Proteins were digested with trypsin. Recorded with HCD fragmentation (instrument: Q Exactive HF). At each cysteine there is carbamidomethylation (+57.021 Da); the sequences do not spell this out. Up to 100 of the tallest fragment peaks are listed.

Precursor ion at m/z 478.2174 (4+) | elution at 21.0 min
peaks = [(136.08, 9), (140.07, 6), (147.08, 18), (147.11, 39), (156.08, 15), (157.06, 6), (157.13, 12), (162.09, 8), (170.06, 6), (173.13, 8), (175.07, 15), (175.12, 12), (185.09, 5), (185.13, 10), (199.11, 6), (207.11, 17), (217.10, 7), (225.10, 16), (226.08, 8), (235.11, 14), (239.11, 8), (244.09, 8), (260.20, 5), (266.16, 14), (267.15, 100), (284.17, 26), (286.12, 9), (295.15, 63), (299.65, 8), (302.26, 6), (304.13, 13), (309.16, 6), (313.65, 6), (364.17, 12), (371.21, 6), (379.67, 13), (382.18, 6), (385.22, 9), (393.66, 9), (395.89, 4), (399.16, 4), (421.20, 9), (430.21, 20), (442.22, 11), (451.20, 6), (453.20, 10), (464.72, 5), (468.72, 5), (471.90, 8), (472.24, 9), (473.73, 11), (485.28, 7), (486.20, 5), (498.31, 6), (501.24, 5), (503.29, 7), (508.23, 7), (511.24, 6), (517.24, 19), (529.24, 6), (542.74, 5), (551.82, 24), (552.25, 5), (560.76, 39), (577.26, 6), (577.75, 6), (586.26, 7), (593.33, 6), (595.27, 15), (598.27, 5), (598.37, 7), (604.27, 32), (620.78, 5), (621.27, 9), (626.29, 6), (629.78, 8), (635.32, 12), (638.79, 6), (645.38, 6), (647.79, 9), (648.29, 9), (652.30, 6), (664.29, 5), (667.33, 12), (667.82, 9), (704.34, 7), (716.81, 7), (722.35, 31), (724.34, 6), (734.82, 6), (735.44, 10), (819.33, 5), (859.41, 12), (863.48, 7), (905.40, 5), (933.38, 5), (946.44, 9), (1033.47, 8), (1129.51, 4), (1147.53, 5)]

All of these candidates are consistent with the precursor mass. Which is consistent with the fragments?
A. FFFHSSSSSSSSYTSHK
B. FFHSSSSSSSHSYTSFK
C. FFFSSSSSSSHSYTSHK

It's C: FFFSSSSSSSHSYTSHK. Series b and y, matched ions: 9 for A, 2 for B and 19 for C.

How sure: almost certain
Matched peaks:
- y1, 147.11
- y2, 284.17
- y3, 371.21
- y4, 472.24
- y5, 635.32
- y6, 722.35
- y7, 859.41
- y7 2+, 430.21
- y8, 946.44
- y8 2+, 473.73
- y9, 1033.47
- y9 2+, 517.24
- y10 2+, 560.76
- y11 2+, 604.27
- y12 2+, 647.79
- y14 2+, 734.82
- b2, 295.15
- b3, 442.22
- b4, 529.24
- y2-H2O, 266.16
- y5-H2O 2+, 309.16
- y6-H2O, 704.34
- y7-H2O 2+, 421.20
- y8-H2O 2+, 464.72
- y9-H2O 2+, 508.23
- y10-NH3 2+, 552.25
- y11-H2O 2+, 595.27
- y12-H2O 2+, 638.79
- b4-H2O, 511.24
- b5-H2O, 598.27
- a2, 267.15
- internal SS-CO, 147.08
- internal SS-H2O, 157.06
- internal SS, 175.07
- internal FS-CO, 207.11
- internal FS-H2O, 217.10
- internal SH, 225.10
- internal FS, 235.11
- internal FFS-H2O, 364.17
- internal FFS, 382.18
- internal SSSH, 399.16
- immonium Y, 136.08
- y12 2+ 13C, 648.29